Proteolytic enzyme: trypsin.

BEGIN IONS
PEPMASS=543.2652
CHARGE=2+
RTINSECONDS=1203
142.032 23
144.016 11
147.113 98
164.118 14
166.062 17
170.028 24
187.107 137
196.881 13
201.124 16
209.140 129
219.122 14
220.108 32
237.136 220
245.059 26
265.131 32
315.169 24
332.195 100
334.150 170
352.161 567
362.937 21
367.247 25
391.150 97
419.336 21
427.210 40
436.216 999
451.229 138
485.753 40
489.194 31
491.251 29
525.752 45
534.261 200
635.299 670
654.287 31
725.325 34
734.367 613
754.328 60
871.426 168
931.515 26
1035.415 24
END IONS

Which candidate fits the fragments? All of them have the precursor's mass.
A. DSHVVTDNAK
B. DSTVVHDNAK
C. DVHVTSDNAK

The answer is C.

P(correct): 99%
Labelled peaks: 147.11 -> y1, 187.11 -> a2, 201.12 -> y2-NH3, 209.14 -> int(VH-CO), 237.14 -> int(VH), 315.17 -> y3-NH3, 332.20 -> y3, 334.15 -> b3-H2O, 352.16 -> b3, 427.21 -> y8-H2O 2+, 436.22 -> y8 2+, 451.23 -> b4, 485.75 -> y9 2+, 635.30 -> y6, 734.37 -> y7, 754.33 -> b7, 871.43 -> y8